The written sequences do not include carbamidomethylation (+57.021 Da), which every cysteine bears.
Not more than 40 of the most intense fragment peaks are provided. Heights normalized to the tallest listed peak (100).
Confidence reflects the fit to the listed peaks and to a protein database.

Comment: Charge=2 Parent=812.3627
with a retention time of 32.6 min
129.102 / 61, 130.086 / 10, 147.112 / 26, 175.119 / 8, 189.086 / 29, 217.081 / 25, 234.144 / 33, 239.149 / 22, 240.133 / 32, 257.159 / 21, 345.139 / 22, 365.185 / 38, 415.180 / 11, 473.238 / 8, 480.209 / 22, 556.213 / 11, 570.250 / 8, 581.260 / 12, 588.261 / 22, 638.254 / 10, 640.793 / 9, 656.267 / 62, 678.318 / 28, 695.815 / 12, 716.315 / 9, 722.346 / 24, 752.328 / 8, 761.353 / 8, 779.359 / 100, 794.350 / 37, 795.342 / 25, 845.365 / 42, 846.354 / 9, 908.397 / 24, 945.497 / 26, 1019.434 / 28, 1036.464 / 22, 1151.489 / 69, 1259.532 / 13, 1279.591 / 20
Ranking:
- SEQKDQEPTTDMSK, probability 99%
Modified residues: none
Molecular formula: C64H106N18O29S
Intensity explained: 69%
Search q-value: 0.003
Peak identities:
147.112  y1+
234.144  y2+
365.185  y3+
480.209  y4+
581.260  y5+
779.359  y7+
908.397  y8+
1036.464  y9+
1151.489  y10+
1279.591  y11+
217.081  b2+
345.139  b3+
473.238  b4+
588.261  b5+
716.315  b6+
845.365  b7+
1259.532  b11+
129.102  y1-H2O+
130.086  y1-NH3+
761.353  y7-H2O+
1019.434  y9-NH3+
695.815  y12-NH3++
570.250  b5-H2O+
189.086  a2+
257.159  int(QK)
415.180  int(PTTD)

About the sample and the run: Organisms in this study: Macaca mulatta and Rattus norvegicus. Recorded for this sample: material: dorsolateral prefrontal cortex; time: 19.5 years of age; age group: aged, low tau phosphorylation; extract: heat-stable fraction, total lysate (unenriched). The peptides result from digestion with trypsin. Which instrument? Q Exactive.